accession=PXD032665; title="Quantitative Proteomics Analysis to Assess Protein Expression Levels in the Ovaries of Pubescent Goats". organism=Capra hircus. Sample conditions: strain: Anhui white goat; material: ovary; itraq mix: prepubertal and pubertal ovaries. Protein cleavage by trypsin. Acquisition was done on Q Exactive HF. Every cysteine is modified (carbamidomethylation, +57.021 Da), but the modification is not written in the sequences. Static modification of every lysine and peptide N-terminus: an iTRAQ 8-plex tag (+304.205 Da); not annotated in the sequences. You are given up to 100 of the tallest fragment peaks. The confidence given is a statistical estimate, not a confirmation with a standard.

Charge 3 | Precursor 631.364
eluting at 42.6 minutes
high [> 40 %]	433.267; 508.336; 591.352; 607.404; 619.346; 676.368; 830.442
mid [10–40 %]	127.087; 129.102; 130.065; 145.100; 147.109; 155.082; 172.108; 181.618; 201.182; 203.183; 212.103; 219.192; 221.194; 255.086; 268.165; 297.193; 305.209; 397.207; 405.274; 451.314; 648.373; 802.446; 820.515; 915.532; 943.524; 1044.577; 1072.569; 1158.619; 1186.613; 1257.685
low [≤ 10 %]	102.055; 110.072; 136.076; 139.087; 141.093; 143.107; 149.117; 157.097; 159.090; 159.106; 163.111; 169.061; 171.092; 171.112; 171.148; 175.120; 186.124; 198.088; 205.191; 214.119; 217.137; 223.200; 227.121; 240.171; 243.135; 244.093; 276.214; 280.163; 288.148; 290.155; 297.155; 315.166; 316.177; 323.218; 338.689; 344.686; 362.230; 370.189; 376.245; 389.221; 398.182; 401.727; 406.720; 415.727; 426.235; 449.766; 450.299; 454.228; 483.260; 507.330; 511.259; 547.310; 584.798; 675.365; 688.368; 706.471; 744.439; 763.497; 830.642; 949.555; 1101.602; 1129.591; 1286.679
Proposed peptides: none found